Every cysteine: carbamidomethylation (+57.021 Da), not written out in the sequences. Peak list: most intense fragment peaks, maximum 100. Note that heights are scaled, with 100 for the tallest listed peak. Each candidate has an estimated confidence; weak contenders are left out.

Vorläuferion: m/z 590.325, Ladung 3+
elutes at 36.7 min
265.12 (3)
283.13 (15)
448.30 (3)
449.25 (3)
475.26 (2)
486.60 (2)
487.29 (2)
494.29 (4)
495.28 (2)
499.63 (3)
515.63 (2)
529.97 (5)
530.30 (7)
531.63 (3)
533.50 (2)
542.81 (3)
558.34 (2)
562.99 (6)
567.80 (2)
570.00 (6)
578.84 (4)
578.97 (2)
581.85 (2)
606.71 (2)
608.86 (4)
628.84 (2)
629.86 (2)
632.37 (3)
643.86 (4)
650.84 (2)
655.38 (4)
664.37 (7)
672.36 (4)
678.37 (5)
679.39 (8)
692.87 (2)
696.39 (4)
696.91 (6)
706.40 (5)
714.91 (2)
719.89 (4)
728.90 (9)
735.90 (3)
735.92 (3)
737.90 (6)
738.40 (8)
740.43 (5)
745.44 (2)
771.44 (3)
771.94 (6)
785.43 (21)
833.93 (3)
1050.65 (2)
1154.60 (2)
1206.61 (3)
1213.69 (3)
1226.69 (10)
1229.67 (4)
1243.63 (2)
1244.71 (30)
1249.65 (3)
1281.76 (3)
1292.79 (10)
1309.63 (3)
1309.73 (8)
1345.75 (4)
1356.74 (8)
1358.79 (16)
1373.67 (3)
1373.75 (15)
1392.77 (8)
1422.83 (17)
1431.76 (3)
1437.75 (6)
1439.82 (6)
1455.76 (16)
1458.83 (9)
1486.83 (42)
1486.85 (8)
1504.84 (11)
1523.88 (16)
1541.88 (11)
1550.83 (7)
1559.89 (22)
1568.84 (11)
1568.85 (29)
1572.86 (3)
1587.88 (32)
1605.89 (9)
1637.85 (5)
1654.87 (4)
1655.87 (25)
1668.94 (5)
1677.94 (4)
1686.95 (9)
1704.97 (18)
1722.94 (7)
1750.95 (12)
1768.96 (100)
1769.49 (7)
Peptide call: LSIKM[+15.9949]RLEKEIETY
Estimated probability: 0.99
Modifications: oxidation on M5
Chemical formula: C78H133N19O25S
Monoisotopic mass: 1767.9441 Da
Bonds covered: 10 of 13
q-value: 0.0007
Neutral mass: 1767.953 Da
Residues whose order the peaks leave open: K4-R6, L7-E8
Peak labels: y2-H2O 265.12; y2 283.13; b8 2+ 494.29; b9 2+ 558.34; b11 2+ 679.39; b6 745.44; b13-H2O 2+ 785.43; b10-H2O 1226.69; b10 1244.71; y10-H2O 1309.63; b12-CH4SO 1422.83; y11-H2O 1437.75; y11 1455.76; a12 1458.83; b12 1486.83; y12-CH4SO 1504.84; b13-CH4SO 1523.88; y12-H2O 1550.83; a13 1559.89; y12 1568.84; b13 1587.88; y13-H2O 1637.85; y13 1655.87; precursor 1768.96

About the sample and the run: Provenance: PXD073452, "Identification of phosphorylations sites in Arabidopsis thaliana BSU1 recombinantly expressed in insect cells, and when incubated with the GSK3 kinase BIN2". Source organism: Arabidopsis thaliana. The proteins underwent chymotrypsin digestion.